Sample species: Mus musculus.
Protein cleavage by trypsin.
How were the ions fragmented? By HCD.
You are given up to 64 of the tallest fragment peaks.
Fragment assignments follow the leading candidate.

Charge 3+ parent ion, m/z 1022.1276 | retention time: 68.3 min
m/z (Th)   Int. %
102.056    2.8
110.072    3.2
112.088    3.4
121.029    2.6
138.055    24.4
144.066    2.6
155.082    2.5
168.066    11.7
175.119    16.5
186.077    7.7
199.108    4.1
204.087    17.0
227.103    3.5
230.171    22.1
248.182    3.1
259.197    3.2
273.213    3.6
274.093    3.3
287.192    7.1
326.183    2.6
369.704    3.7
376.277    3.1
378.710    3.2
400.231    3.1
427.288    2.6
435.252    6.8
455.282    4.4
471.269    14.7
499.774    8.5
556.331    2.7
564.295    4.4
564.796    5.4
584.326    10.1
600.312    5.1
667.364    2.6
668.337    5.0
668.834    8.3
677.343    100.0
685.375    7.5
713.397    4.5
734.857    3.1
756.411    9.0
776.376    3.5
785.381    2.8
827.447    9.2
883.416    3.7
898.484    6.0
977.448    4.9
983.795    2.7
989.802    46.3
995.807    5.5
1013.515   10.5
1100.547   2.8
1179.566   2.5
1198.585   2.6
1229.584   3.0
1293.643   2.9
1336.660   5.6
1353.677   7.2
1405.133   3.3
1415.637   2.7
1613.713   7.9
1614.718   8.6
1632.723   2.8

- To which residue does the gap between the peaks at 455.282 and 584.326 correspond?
  The observed gap, 129.044, agrees with the residue mass of glutamate (E), 129.043.

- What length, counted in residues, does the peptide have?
  Number of residues: 27.

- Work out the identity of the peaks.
  y1+ (175.119), y4+ (400.231), y5+ (471.269), y6+ (600.312), y7+ (713.397), y8++ (435.252), y9++ (499.774), y10++ (564.295), y12+ (1353.677), y12++ (677.343), y13++ (734.857), b1+ (287.192), b3+ (455.282), b4+ (584.326), b5+ (685.375), b6+ (756.411), b7+ (827.447), b8+ (898.484), b9+ (1013.515), b10+ (1100.547), b11+ (1229.584), y3-NH3+ (326.183), y12-NH3+ (1336.660), y12-H2O++ (668.337), y12-NH3++ (668.834), y14-H3PO4++ (776.376), y18-H3PO4++ (977.448), b5-H2O+ (667.364), b15-H3PO4+ (1613.713), a1+ (259.197), a3+ (427.288), a4+ (556.331), internal GP (155.082), internal PE-CO (199.108), internal PE (227.103), immonium E (102.056), immonium R-NH3 (112.088), cleaved tag (230.171), y10++ M+1 (564.796), b15-H3PO4+ M+1 (1614.718)

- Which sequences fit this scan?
  [TMT6plex]-GPAETAAADSEADT[Phospho]DPEEERIEAGPAR
Confidence: 99%
Also possible: -

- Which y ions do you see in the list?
  y1, y4, y5, y6, y7, y8, y9, y10, y12 and y13.

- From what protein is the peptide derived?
  F-box only protein 31 (Fbxo31, Q3TQF0), residues 24 to 50.

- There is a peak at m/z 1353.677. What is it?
  For m/z 1353.677, the assignment is y12+: the last 12 residues (PEEERIEAGPAR), charge 1+.